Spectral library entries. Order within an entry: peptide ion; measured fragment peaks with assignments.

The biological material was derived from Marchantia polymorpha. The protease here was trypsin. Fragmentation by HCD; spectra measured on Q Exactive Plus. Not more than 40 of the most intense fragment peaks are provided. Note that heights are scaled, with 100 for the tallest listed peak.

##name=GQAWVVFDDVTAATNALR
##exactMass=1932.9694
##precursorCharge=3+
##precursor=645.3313
120.081 -> 31 [imm F]
129.066 -> 9
136.075 -> 13
145.097 -> 17 [TA-CO internal]
159.091 -> 17 [imm W]
169.060 -> 22 [b2-NH3]
171.148 -> 13 [VV-CO internal]
173.092 -> 25 [TA internal]
175.118 -> 24 [y1]
186.087 -> 84 [b2]
199.144 -> 10 [VV internal]
219.149 -> 8
230.128 -> 9 [AW-CO internal]
257.123 -> 45 [b3]
258.123 -> 34 [AW internal]
258.159 -> 10 [WV-CO internal]
286.154 -> 15 [WV internal]
357.191 -> 21 [AWV internal]
359.240 -> 11 [y3]
378.128 -> 27 [FDD internal]
398.182 -> 10
415.206 -> 12 [a4]
443.203 -> 17 [b4]
456.258 -> 11 [y4-NH3]
473.281 -> 28 [y4]
477.192 -> 16
497.253 -> 11
514.277 -> 10 [a5]
542.271 -> 23 [b5]
574.330 -> 67 [y5]
576.266 -> 11
627.362 -> 9 [y6-H2O]
641.337 -> 13 [b6]
716.403 -> 81 [y7]
817.450 -> 100 [y8]
1018.464 -> 9 [b9]
1031.544 -> 9 [y10]
1146.568 -> 10 [y11]
1293.624 -> 14
1294.646 -> 8
Estimated probability: 0.99

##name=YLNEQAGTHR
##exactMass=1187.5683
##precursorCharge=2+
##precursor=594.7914
101.381 -> 5
129.102 -> 10
136.076 -> 100 [imm Y]
147.113 -> 9
175.119 -> 22 [y1]
216.097 -> 5 [NE-CO internal]
226.118 -> 5
228.134 -> 4 [LN internal]
244.092 -> 12 [NE internal]
249.159 -> 98 [a2]
277.154 -> 33 [b2]
294.183 -> 5
312.177 -> 9 [y2]
355.070 -> 5
372.150 -> 6 [NEQ internal]
390.690 -> 6 [y7-H2O^2]
391.197 -> 14 [b3]
404.689 -> 5
413.225 -> 5 [y3]
438.706 -> 5
448.205 -> 8 [y8-NH3^2]
456.717 -> 28 [y8^2]
470.246 -> 35 [y4]
513.260 -> 18 [y9^2]
518.741 -> 5
520.236 -> 6 [b4]
541.283 -> 45 [y5]
585.787 -> 4 [precursor-H2O^2]
586.279 -> 11 [precursor-NH3^2]
607.343 -> 6
652.317 -> 6 [y6-NH3]
669.342 -> 41 [y6]
780.376 -> 4 [y7-H2O]
798.383 -> 32 [y7]
819.421 -> 7
895.401 -> 14 [y8-NH3]
912.427 -> 98 [y8]
923.391 -> 5
1025.514 -> 8 [y9]
1036.483 -> 10
Estimated probability: 0.99

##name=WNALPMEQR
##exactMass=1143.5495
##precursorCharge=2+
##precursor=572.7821
110.071 -> 11
120.081 -> 11
129.102 -> 11
130.065 -> 7
130.086 -> 4
132.080 -> 4
136.075 -> 11
143.118 -> 7
147.112 -> 6
157.133 -> 9 [AL-CO internal]
159.091 -> 39 [imm W]
170.060 -> 10
173.128 -> 7
175.118 -> 13 [y1]
185.128 -> 6 [AL internal]
201.123 -> 5
204.134 -> 4
214.098 -> 10
268.166 -> 4
284.102 -> 20 [b2-NH3]
301.128 -> 28 [b2]
303.177 -> 13 [y2]
310.117 -> 7
330.659 -> 5 [y5^2]
338.113 -> 6
355.139 -> 10 [b3-NH3]
372.165 -> 36 [b3]
403.143 -> 4
423.202 -> 5
440.228 -> 8
553.771 -> 7
612.309 -> 6
643.284 -> 7 [y5-NH3]
659.811 -> 21
660.311 -> 100 [y5]
693.834 -> 6
773.398 -> 18 [y6]
844.432 -> 30 [y7]
958.476 -> 16 [y8]
959.467 -> 4
Estimated probability: 0.99